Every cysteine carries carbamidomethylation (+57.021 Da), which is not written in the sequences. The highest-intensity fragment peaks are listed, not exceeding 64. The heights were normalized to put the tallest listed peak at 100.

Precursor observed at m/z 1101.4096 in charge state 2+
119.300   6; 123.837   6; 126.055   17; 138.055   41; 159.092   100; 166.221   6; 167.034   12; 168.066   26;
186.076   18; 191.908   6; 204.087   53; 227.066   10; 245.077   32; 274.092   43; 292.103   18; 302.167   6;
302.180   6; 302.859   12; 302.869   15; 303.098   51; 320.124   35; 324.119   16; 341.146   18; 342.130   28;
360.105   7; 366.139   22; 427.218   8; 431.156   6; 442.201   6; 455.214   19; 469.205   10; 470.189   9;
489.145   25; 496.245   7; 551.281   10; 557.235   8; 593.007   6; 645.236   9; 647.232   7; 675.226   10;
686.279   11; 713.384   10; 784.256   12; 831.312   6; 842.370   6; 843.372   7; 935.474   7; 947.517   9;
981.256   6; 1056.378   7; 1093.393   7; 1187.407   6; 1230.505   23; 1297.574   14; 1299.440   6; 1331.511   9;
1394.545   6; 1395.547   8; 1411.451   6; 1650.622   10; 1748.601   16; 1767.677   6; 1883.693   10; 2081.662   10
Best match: EDPLPQDS[Phospho]FEGVDEDEWD
How sure: 90%
PTMs: phosphorylation on S8
Mass error: +2.2 ppm
Backbone bonds with an ion: 6 of 17
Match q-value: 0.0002
From protein: Coronin-7 (CORO7, P57737)
Protein positions: 908-925
Fragment matches:
119.300   6 unassigned; 123.837   6 unassigned; 126.055   17 unassigned; 138.055   41 unassigned; 159.092   100 imm. W; 166.221   6 unassigned; 167.034   12 unassigned; 168.066   26 unassigned;
186.076   18 unassigned; 191.908   6 unassigned; 204.087   53 unassigned; 227.066   10 b2-H2O; 245.077   32 b2; 274.092   43 unassigned; 292.103   18 unassigned; 302.167   6 unassigned;
302.180   6 unassigned; 302.859   12 unassigned; 302.869   15 unassigned; 303.098   51 unassigned; 320.124   35 y2; 324.119   16 b3-H2O; 341.146   18 int. PQD; 342.130   28 b3;
360.105   7 int. DED; 366.139   22 unassigned; 427.218   8 a4; 431.156   6 y3-H2O; 442.201   6 unassigned; 455.214   19 b4; 469.205   10 unassigned; 470.189   9 unassigned;
489.145   25 int. DEDE; 496.245   7 unassigned; 551.281   10 int. PLPQD; 557.235   8 unassigned; 593.007   6 unassigned; 645.236   9 unassigned; 647.232   7 unassigned; 675.226   10 y5-H2O;
686.279   11 unassigned; 713.384   10 unassigned; 784.256   12 int. PQDS[Phospho]FE; 831.312   6 unassigned; 842.370   6 unassigned; 843.372   7 unassigned; 935.474   7 unassigned; 947.517   9 unassigned;
981.256   6 unassigned; 1056.378   7 unassigned; 1093.393   7 y9; 1187.407   6 unassigned; 1230.505   23 unassigned; 1297.574   14 unassigned; 1299.440   6 unassigned; 1331.511   9 unassigned;
1394.545   6 b12; 1395.547   8 b12 iso1; 1411.451   6 unassigned; 1650.622   10 unassigned; 1748.601   16 unassigned; 1767.677   6 unassigned; 1883.693   10 unassigned; 2081.662   10 unassigned

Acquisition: The origin of the sample is Homo sapiens. Recorded for this sample: material: brain tissue, entorhinal cortex; clinical group: Alzheimer's disease (Braak stage III-IV); extract: Fe(III)-IMAC phosphopeptide enrichment. Protease used: trypsin. These are HCD spectra acquired on Q Exactive HF.